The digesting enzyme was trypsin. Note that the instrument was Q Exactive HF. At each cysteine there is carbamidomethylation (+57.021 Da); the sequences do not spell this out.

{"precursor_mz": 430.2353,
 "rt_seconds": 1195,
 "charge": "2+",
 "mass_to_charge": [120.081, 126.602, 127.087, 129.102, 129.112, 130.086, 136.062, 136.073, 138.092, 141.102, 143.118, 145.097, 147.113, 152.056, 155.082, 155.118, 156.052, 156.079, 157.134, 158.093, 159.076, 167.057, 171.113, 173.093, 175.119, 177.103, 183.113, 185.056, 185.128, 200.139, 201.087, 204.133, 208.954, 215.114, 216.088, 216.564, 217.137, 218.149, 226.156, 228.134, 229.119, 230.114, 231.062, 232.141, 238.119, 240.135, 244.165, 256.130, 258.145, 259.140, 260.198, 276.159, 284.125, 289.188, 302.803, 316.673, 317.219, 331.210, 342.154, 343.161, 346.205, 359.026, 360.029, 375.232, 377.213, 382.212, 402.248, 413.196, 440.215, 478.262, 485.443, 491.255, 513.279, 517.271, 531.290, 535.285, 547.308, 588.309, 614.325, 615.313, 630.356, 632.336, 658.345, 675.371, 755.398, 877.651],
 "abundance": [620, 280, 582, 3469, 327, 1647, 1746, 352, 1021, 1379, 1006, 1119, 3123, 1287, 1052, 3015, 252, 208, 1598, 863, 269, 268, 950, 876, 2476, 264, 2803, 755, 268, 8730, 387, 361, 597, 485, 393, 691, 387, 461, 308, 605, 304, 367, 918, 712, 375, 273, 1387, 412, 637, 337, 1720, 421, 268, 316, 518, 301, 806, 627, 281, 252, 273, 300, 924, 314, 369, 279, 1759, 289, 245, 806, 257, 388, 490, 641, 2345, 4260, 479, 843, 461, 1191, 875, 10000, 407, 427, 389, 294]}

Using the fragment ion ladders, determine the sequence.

Given a precursor m/z of 430.2353 and a charge of 2+, the neutral mass equals 858.456 Da.

y fragments, read from the C-terminus, starting with one water and one proton (19.018):
y1 175.119: +156.101 = R
y3 377.213: +202.094 = a mass that would fit A + M, or T + T
y4 478.262: +101.049 = T
y5 535.285: +57.023 = G
y6 632.336: +97.051 = P
Beyond the last y ion, up to the whole peptide (MH+): 227.13 = a mass that would fit A + R, or L/I + N, or Q + V

b series, N-terminal residue first, counted from a proton (1.007):
b2 228.134: +227.127 = a mass that would fit A + R, or L/I + N, or Q + V
b4 382.212: +154.078 = a mass that would fit G + P

Putting the steps together: [227.127 Da]PGT[202.094 Da]R. This is not a full sequence.

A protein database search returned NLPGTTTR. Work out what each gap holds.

Gap 227.127 -> NL (227.127)
Gap 202.094 -> TT (202.095)
Peptide mass: 858.456 Da (calculated).

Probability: 99%
Ion assignments: 632.336: y6; 200.139: a2; 535.285: y5; 175.119: y1; 615.313: y6-17; 158.093: y1-17; 478.262: y4; 517.271: y5-18; 228.134: b2; 614.325: y6-18; 256.130: int(PGT); 238.119: int(PGT-18); 377.213: y3; 259.140: y2-17; 129.112: imm. R; 316.673: y6^2+; 382.212: b4